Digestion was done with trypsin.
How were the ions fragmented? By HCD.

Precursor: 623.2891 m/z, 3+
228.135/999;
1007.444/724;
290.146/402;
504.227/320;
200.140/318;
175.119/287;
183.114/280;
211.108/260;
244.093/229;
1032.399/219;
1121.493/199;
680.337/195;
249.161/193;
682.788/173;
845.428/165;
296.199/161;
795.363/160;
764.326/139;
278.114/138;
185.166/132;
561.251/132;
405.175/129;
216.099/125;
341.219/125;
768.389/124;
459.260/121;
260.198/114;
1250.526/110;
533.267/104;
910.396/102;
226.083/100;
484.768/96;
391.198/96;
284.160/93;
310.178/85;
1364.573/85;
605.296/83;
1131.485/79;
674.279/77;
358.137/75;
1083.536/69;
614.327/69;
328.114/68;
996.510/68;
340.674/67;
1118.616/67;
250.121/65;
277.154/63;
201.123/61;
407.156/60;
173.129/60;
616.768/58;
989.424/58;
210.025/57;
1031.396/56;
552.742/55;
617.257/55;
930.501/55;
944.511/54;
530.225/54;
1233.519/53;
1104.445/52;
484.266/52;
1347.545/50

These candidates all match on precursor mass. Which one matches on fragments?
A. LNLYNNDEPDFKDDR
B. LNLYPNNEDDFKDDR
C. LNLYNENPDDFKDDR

Choice C, LNLYNENPDDFKDDR.

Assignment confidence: near certain, 99%
Peak assignments: 228.135 -> b2, 1007.444 -> y8, 290.146 -> y2, 504.227 -> y8^2+, 200.140 -> a2, 175.119 -> y1, 211.108 -> b2-NH3, 244.093 -> NE internal, 1121.493 -> y9, 680.337 -> y5, 249.161 -> LY-CO internal, 682.788 -> y11^2+, 795.363 -> y6, 764.326 -> y12^2+, 278.114 -> YN internal, 561.251 -> y9^2+, 405.175 -> y3, 216.099 -> NE-CO internal, 341.219 -> b3, 1250.526 -> y10, 533.267 -> y4, 910.396 -> y7, 226.083 -> NE-H2O internal, 391.198 -> NLY internal, 1364.573 -> y11, 674.279 -> y11-NH3^2+, 358.137 -> NEN internal, 328.114 -> PDD internal, 340.674 -> y5^2+, 250.121 -> YN-CO internal, 277.154 -> LY internal, 407.156 -> YNE internal, 616.768 -> y10-H2O^2+, 989.424 -> y8-H2O, 552.742 -> y9-NH3^2+, 617.257 -> y10-NH3^2+, 1233.519 -> y10-NH3, 1104.445 -> y9-NH3, 1347.545 -> y11-NH3